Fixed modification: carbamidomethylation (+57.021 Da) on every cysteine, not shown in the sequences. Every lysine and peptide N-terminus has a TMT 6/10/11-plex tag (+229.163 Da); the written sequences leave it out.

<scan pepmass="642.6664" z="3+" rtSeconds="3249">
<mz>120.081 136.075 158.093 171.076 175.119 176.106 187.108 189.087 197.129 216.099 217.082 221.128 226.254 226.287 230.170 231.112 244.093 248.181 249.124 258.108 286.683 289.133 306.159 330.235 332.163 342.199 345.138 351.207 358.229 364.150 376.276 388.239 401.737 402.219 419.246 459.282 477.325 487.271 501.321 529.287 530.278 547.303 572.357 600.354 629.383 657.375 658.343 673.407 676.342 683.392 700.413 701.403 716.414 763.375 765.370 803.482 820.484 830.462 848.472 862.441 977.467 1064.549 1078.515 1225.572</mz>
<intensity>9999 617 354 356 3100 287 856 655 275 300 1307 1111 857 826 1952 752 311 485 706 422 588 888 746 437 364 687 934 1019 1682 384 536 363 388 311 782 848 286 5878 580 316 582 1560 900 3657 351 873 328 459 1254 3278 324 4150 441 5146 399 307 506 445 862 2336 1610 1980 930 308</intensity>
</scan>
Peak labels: 120.081 (immonium F), 158.093 (y1-NH3), 175.119 (y1), 187.108 (int. VS), 189.087 (int. TD-CO), 217.082 (int. TD), 221.128 (int. TF-CO), 230.170 (tag ion), 231.112 (int. TF-H2O), 249.124 (int. TF), 258.108 (int. EQ), 289.133 (y2-NH3), 306.159 (y2), 330.235 (a1), 345.138 (int. SEQ), 358.229 (b1), 364.150 (int. FTD), 402.219 (y3-NH3), 419.246 (y3), 459.282 (a2), 487.271 (b2), 529.287 (y4-H2O), 530.278 (y4-NH3), 547.303 (y4), 572.357 (a3), 600.354 (b3), 658.343 (y5-H2O), 673.407 (a4), 676.342 (y5), 683.392 (b4-H2O), 701.403 (b4), 763.375 (y6), 830.462 (b5-H2O), 848.472 (b5), 862.441 (y7), 977.467 (y8), 1064.549 (b7), 1078.515 (y9), 1225.572 (y10)
Best match: QEITFTDVSEQLMR (99%)
PTMs: only the fixed ones
Explained intensity: 84%
From protein: Zinc finger protein 148 (ZNF148, Q9UQR1)
Observed mass: 1924.977 Da

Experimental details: Species: Homo sapiens. Experimental condition: strain: SaOS-2; material: osteosarcoma cells; tmt mix: MST4 overexpression and empty vector control, three replicates each. Proteins were digested with trypsin. Acquired on Orbitrap Fusion with HCD.